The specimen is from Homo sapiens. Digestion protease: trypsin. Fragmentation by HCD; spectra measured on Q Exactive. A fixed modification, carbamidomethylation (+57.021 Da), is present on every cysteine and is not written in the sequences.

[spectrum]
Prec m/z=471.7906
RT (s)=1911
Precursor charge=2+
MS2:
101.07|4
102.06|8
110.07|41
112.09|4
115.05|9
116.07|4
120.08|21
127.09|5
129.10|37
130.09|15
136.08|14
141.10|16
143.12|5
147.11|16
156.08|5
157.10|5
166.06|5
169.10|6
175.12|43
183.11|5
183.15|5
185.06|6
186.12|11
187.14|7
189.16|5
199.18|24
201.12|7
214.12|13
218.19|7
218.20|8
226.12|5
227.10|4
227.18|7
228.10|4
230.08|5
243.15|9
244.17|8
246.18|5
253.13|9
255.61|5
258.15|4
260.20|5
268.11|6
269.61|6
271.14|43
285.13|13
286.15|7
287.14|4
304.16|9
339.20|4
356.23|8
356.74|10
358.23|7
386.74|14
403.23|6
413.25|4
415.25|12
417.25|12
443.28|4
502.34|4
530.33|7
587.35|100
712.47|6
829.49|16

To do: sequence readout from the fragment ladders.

The precursor ion (m/z 471.7906, charge 2+) has a neutral mass of 941.567 Da.

From a start of water plus a proton (19.018), the y ions read from the C-terminal end:
y1 175.12: +156.10 = R
y2 304.16: +129.04 = E
y3 417.25: +113.09 = L/I
y4 530.33: +113.08 = L/I
y5 587.35: +57.02 = G
y 829.49: +242.14 = a mass that would fit E + L/I, or K + N
How far from the last y ion to MH+? 113.08 = L/I

For the b series, read from the N-terminus and start from a proton (1.007):
b 356.23: +355.22 = an unassigned stretch
b 413.25: +57.02 = G

The steps fix L{242.14}GLLER, where a mass stands for residues that they leave open. L stands for leucine or isoleucine, which have the same mass.

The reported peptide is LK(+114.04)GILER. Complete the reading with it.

242.14 Da is K(+114.04), whose residues add up to 242.138.
Total: 941.566 Da calculated, 941.567 Da from the precursor.

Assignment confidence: near certain, 99%
Ion assignments: y5 at 587.35, y1 at 175.12, y6 at 829.49, y3 at 417.25, y6²⁺ at 415.25, y2 at 304.16, b2 at 356.23, imm(E) at 102.06, y4 at 530.33, y2-H2O at 286.15, b3 at 413.25, imm(R-NH3) at 112.09, b2-NH3 at 339.20, y2-NH3 at 287.14